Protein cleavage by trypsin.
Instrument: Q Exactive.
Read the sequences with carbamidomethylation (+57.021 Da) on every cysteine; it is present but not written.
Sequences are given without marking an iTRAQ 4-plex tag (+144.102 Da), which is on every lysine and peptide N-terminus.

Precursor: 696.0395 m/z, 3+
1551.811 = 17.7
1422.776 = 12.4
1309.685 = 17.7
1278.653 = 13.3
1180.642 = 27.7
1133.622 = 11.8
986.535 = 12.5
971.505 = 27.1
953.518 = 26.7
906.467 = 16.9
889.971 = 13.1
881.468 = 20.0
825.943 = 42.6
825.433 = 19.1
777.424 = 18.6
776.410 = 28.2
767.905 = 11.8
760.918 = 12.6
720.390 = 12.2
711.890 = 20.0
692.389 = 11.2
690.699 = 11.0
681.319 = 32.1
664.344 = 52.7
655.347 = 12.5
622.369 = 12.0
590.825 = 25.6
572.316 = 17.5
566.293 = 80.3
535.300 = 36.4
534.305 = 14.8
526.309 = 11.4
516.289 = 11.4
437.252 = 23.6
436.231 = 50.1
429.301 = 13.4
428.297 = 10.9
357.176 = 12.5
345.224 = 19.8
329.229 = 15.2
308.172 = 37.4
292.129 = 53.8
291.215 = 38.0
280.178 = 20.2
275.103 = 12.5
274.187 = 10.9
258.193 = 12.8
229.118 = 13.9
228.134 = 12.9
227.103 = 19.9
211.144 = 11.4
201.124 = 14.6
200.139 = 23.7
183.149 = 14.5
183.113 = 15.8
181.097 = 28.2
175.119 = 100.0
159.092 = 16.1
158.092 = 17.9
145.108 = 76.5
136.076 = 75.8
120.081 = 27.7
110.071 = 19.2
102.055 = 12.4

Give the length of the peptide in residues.
Residue count: 14.

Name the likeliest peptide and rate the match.
1. YQVELENLKDEYVR, probability 99%

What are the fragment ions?
102.055: immonium E, 136.076: immonium Y, 145.108: cleaved tag, 158.092: y(1)-NH3, 175.119: y(1), 200.139: int(QV-CO), 201.124: int(VE-CO), 228.134: int(QV), 229.118: int(VE), 274.187: y(2), 280.178: a(1), 308.172: b(1), 357.176: int(QVE), 436.231: b(2), 437.252: y(3), 535.300: b(3), 566.293: y(4), 590.825: y(8)++, 655.347: y(9)++, 664.344: b(4), 681.319: y(5), 711.890: y(10)++, 760.918: b(10)++, 776.410: y(11)++, 777.424: b(5), 825.433: b(11)++, 825.943: y(12)++, 881.468: y(13)-NH3++, 889.971: y(13)++, 906.467: b(6), 953.518: y(6), 1180.642: y(8), 1309.685: y(9), 1422.776: y(10), 1551.811: y(11)

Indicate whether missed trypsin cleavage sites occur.
Number missed: 1, directly after K9.

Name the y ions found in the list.
y1, y2, y3, y4, y5, y6, y8, y9, y10, y11, y12 and y13.

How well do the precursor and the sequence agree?
Expected m/z 696.0401; deviation -0.9 ppm.

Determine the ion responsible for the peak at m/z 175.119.
That's y(1) at m/z 175.119, in other words the last residue (R), charge 1+.